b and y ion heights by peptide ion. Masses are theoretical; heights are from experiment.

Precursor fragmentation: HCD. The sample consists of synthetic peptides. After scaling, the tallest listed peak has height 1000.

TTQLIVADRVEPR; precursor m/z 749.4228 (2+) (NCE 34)
175.119: 111 y1;
203.103: 19 b2;
272.172: 1000 y2;
331.161: 106 b3;
386.209: 6 y6^2;
401.214: 25 y3;
421.728: 9 y7^2;
444.245: 135 b4;
471.262: 15 y8^2;
500.283: 31 y4;
527.804: 16 y9^2;
557.329: 35 b5;
584.346: 26 y10^2;
648.375: 38 y11^2;
656.384: 117 y5;
656.398: 117 b6;
698.899: 32 y12^2;
771.411: 8 y6;
842.448: 22 y7;
842.462: 22 b8;
941.516: 30 y8;
998.563: 25 b9;
1054.600: 17 y9;
1097.631: 18 b10;
1167.684: 8 y10;
1226.674: 313 b11;
1323.727: 11 b12

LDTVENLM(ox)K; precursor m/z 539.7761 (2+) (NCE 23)
147.113: 196 y1;
229.118: 913 b2;
294.148: 99 y2;
330.166: 364 b3;
407.232: 68 y3;
425.721: 446 y7^2;
429.234: 107 b4;
483.234: 84 y8^2;
521.275: 395 y4;
558.277: 56 b5;
650.318: 1000 y5;
749.386: 360 y6;
850.434: 941 y7;
932.439: 39 b8;
965.461: 366 y8

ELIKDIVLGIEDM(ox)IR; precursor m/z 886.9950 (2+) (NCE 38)
175.119: 265 y1;
243.134: 1000 b2;
288.203: 82 y2;
356.218: 96 b3;
435.238: 162 y3;
484.313: 34 b4;
550.265: 82 y4;
599.340: 447 b5;
679.308: 84 y5;
709.390: 70 y12^2;
712.424: 162 b6;
743.397: 11 b13^2;
792.392: 68 y6;
811.492: 49 b7;
849.413: 489 y7;
924.576: 14 b8;
962.498: 420 y8;
981.598: 26 b9;
1061.566: 303 y9;
1094.682: 14 b10;
1174.650: 165 y10;
1289.677: 228 y11;
1417.772: 88 y12;
1530.856: 12 y13

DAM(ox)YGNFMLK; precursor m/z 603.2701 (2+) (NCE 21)
147.113: 160 y1;
187.071: 98 b2;
260.197: 125 y2;
334.107: 508 b3;
391.237: 83 y3;
497.170: 118 b4;
510.238: 1000 y8^2;
538.306: 29 y4;
545.757: 123 y9^2;
554.192: 26 b5;
652.349: 72 y5;
709.370: 628 y6;
815.303: 30 b7;
872.433: 931 y7;
946.343: 29 b8;
1019.469: 147 y8;
1059.427: 81 b9

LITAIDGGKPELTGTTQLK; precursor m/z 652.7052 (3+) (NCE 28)
147.113: 94 y1;
227.175: 363 b2;
260.197: 31 y2;
328.223: 132 b3;
374.714: 12 y7^2;
388.255: 12 y3;
399.260: 83 b4;
489.303: 17 y4;
512.344: 25 b5;
544.303: 77 y10^2;
590.351: 12 y5;
608.351: 17 y11^2;
627.371: 17 b6;
636.862: 27 y12^2;
647.372: 157 y6;
665.372: 248 y13^2;
722.886: 560 y14^2;
748.420: 76 y7;
779.428: 405 y15^2;
814.946: 326 y16^2;
861.504: 35 y8;
865.470: 1000 y17^2;
922.012: 62 y18^2;
1087.599: 223 y10;
1095.604: 23 b11

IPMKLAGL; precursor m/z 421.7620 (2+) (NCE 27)
132.102: 30 y1;
189.123: 19 y2;
211.144: 24 b2;
356.215: 9 b7^2;
365.220: 1000 y7^2;
470.280: 21 b4;
501.340: 43 y5;
632.380: 133 y6;
711.422: 19 b7;
729.433: 310 y7

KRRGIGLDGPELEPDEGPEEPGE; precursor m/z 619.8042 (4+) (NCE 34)
148.060: 128 y1;
205.082: 126 y2;
285.203: 3 b2;
302.135: 1000 y3;
318.526: 3 b9^3;
350.877: 6 b10^3;
391.261: 6 b7^2;
393.891: 20 b11^3;
431.177: 20 y4;
441.304: 5 b3;
448.775: 357 b8^2;
474.600: 12 b13^3;
477.286: 138 b9^2;
525.812: 17 b10^2;
588.308: 4 b16^3;
590.333: 696 b11^2;
639.666: 9 b18^3;
646.875: 300 b12^2;
657.273: 22 y6;
682.680: 4 b19^3;
711.397: 826 b13^2;
714.294: 18 y7;
759.923: 6 b14^2;
817.436: 146 b15^2;
881.958: 85 b16^2;
896.542: 61 b8;
910.469: 222 b17^2;
1023.516: 54 b19^2;
1055.416: 33 y10;
1088.037: 6 b20^2

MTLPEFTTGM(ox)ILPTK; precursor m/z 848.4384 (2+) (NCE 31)
147.113: 105 y1;
233.095: 346 b2;
248.160: 96 y2;
345.213: 1000 y3;
346.180: 57 b3;
458.297: 194 y4;
571.381: 51 y5;
675.852: 869 y12^2;
718.417: 20 y6;
732.394: 188 y13^2;
775.438: 185 y7;
876.486: 277 y8;
977.534: 386 y9;
1124.602: 428 y10;
1253.645: 176 y11;
1350.697: 654 y12;
1463.781: 20 y13

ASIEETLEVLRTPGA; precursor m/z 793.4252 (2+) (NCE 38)
147.076: 45 y2;
159.076: 118 b2;
244.129: 804 y3;
272.160: 91 b3;
345.177: 287 y4;
401.203: 104 b4;
501.278: 668 y5;
614.362: 628 y6;
631.293: 61 b6;
713.430: 748 y7;
842.473: 1000 y8;
955.557: 640 y9;
1056.605: 648 y10;
1185.647: 424 y11;
1241.674: 100 b11;
1314.690: 448 y12

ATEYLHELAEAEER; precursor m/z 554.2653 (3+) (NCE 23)
173.092: 225 b2;
175.119: 43 y1;
252.624: 29 y4^2;
302.135: 33 b3;
304.162: 54 y2;
317.146: 31 y5^2;
352.664: 40 y6^2;
433.204: 92 y3;
479.237: 53 b8^2;
504.241: 170 y4;
514.756: 47 b9^2;
542.257: 164 y9^2;
578.282: 26 b5;
579.277: 236 b10^2;
598.799: 120 y10^2;
633.284: 179 y5;
680.331: 461 y11^2;
704.321: 195 y6;
744.852: 1000 y12^2;
795.376: 197 y13^2;
817.405: 39 y7;
844.384: 30 b7;
946.448: 28 y8;
957.468: 66 b8;
1157.547: 23 b10

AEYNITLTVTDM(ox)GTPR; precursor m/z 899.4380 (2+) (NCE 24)
201.087: 99 b2;
272.172: 233 y2;
364.150: 78 b3;
373.219: 33 y3;
430.241: 42 y4;
478.193: 274 b4;
577.276: 112 y5;
591.277: 370 b5;
692.325: 164 b6;
793.351: 486 y7;
799.398: 48 y14^2;
805.409: 76 b7;
892.419: 335 y8;
906.457: 53 b8;
993.467: 877 y9;
1106.551: 434 y10;
1106.573: 434 b10;
1207.599: 1000 y11;
1320.683: 122 y12;
1434.726: 76 y13;
1526.704: 23 b14

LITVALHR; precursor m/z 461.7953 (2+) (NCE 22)
175.119: 188 y1;
227.175: 452 b2;
312.178: 52 y2;
328.223: 129 b3;
348.711: 361 y6^2;
405.253: 97 y7^2;
425.262: 88 y3;
496.299: 278 y4;
498.329: 24 b5;
595.367: 155 y5;
696.415: 1000 y6